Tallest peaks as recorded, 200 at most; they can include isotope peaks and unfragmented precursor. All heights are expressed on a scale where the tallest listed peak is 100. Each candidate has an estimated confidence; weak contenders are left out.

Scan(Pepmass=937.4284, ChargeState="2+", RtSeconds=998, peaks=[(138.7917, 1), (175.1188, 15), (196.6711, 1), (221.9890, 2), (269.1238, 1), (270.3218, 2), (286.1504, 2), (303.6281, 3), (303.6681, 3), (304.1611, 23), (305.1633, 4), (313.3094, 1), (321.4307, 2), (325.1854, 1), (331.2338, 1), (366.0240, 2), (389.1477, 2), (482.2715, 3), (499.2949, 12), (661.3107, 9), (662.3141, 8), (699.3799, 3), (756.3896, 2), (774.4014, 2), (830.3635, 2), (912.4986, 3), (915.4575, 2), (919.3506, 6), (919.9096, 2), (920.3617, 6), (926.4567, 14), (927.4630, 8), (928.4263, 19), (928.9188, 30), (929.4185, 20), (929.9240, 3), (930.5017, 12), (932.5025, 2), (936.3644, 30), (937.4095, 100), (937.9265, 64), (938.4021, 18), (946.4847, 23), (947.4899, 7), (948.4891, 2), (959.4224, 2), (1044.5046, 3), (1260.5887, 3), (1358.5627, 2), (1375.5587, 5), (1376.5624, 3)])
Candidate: QAREESEESEAEPVQR
ID confidence: fairly high, 90%
Could also be: none in contention
Modified residues: none
Formula: C74H120N24O33
Precursor mass error: -1.4 ppm
Intensity explained: 26%
Protein match: HIRA-interacting protein 3 (HIRIP3, Q9BW71)
Taxon: Homo sapiens
Precursor neutral mass: 1872.842 Da
Stretches of unproven order: Q1-E5, S6-E7, S9-E10, A11-E12, P13-Q15
Explained peaks: [(175.1188, "y1"), (499.2949, "y4"), (699.3799, "y6"), (915.4575, "y8"), (1044.5046, "y9"), (1260.5887, "y11"), (830.3635, "b7"), (959.4224, "b8"), (1375.5587, "b12"), (286.1504, "y2-NH3"), (482.2715, "y4-NH3"), (1358.5627, "b12-NH3"), (928.4263, "p-H2O 2+"), (928.9188, "p-NH3 2+"), (325.1854, "internal-PVQ"), (929.4185, "p-NH3 2+ M+1"), (929.9240, "p-NH3 2+ M+2"), (1376.5624, "b12 M+1")]

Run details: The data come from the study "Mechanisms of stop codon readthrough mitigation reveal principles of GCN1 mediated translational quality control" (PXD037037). The study covers Caenorhabditis elegans and Homo sapiens. The peptides result from digestion with trypsin. Fragmentation was carried out by HCD, with Q Exactive HF as the instrument.